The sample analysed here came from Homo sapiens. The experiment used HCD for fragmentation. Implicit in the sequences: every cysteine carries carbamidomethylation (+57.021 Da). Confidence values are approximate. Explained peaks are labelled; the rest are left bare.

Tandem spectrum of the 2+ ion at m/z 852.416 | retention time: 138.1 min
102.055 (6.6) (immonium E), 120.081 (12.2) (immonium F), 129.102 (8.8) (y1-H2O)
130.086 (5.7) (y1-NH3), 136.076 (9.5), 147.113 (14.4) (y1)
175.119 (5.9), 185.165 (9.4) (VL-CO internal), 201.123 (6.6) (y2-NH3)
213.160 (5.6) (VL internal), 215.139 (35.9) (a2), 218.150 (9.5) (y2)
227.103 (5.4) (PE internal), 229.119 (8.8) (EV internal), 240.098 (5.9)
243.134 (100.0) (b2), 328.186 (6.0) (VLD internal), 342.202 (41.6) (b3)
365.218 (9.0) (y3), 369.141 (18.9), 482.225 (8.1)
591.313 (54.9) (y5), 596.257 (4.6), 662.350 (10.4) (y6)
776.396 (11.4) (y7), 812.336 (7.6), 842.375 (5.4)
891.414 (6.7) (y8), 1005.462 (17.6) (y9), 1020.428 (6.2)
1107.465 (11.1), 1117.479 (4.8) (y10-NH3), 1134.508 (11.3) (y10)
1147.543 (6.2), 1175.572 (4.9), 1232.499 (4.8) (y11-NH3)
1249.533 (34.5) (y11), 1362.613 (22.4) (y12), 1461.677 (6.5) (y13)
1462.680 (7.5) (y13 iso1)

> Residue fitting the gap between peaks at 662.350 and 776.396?
Between the peaks lies a gap of 114.046, matching asparagine (N), for which the residue mass is 114.043.

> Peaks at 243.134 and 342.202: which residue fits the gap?
The residue mass of valine (V) is 99.068, which matches the gap of 99.068.

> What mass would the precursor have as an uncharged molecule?
Neutral mass = 2 × (m/z − 1.00728) = 1702.817 Da.

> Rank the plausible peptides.
IEVLDENDNAPEFAK [probable, 90%]

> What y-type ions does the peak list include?
y1, y2, y3, y5, y6, y7, y8, y9, y10, y11, y12 and y13.

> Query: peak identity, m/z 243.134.
The ion b2 gives the peak at m/z 243.134; it corresponds to the first 2 residues (IE), charge 1+.